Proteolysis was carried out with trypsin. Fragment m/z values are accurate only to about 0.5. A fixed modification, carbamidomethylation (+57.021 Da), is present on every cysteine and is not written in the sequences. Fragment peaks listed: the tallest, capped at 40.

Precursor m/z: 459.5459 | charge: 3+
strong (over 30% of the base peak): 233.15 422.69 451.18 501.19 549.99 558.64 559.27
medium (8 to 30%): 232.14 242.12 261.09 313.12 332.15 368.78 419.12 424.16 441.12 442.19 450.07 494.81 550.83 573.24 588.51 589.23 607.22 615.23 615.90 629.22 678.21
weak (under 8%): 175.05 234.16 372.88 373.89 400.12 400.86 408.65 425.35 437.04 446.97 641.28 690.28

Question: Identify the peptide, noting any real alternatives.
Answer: FLQDHPEYDGR, probability 0.98

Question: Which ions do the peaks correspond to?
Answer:
558.64 → y9^2
233.15 → a2
494.81 → y8^2
368.78 → y6^2
615.23 → y10^2
261.09 → b2
232.14 → y2
573.24 → b9^2
175.05 → y1
641.28 → b5

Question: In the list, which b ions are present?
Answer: b2, b5 and b9.

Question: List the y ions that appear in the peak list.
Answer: y1, y2, y6, y8, y9 and y10.

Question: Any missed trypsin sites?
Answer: No.

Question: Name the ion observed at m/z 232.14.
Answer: Peak m/z 232.14 -> y2: the last 2 residues (GR), charge 1+.